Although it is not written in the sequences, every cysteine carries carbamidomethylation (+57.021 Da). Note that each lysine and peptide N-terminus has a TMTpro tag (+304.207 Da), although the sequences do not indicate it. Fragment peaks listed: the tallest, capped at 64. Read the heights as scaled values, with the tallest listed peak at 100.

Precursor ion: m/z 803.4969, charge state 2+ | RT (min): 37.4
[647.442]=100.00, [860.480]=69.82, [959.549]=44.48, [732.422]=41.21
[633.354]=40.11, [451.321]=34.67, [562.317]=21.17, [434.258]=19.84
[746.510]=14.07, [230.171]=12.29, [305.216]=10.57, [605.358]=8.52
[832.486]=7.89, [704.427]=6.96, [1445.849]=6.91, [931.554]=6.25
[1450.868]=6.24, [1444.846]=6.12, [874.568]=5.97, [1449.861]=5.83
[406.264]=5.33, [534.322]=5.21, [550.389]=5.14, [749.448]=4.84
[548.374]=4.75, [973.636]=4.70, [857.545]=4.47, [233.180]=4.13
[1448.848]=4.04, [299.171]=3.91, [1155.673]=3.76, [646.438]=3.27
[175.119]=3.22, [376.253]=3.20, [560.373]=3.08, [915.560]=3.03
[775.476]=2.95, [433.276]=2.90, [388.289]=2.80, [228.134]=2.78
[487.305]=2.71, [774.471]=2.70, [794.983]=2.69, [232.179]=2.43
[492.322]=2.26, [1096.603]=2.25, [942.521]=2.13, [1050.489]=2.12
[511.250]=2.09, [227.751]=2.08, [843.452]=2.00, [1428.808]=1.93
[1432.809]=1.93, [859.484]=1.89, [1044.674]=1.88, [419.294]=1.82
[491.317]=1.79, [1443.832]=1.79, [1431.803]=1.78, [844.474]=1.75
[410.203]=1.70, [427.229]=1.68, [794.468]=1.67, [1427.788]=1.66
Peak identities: 451.321 -> y1 +K | 550.389 -> y2 +V | 647.442 -> y3 +P | 746.510 -> y4 +V | 874.568 -> y5 +Q | 973.636 -> y6 +V | 1044.674 -> y7 +A | 434.258 -> b1 +E | 562.317 -> b2 +Q | 633.354 -> b3 +A | 732.422 -> b4 +V | 860.480 -> b5 +Q | 959.549 -> b6 +V | 1155.673 -> b8 +PV | 857.545 -> y5-17 | 843.452 -> b5-17 | 942.521 -> b6-17 | 406.264 -> a1 | 534.322 -> a2 | 605.358 -> a3 | 704.427 -> a4 | 832.486 -> a5 | 931.554 -> a6 | 794.983 -> precursor-17^2 | 228.134 -> int. VQ | 299.171 -> int. QAV | 427.229 -> int. QAVQ | 305.216 -> cleaved tag
Best match: EQAVQVPVK
Confidence: 99%
Next best: none
Modifications: only the fixed ones
Theoretical neutral mass: 1604.9747 Da
Bond coverage: 8 of 8
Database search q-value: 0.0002
Protein: Protein PRRC2B (PRRC2B, Q5JSZ5)
Protein positions: 1582-1590
Organism: Homo sapiens
Residues whose order the peaks leave open: none

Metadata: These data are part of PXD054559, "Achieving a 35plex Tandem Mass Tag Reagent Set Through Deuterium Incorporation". Origin (species): Homo sapiens. The sample: material: cells. Proteins were subjected to digestion with trypsin. Fragmentation used: HCD.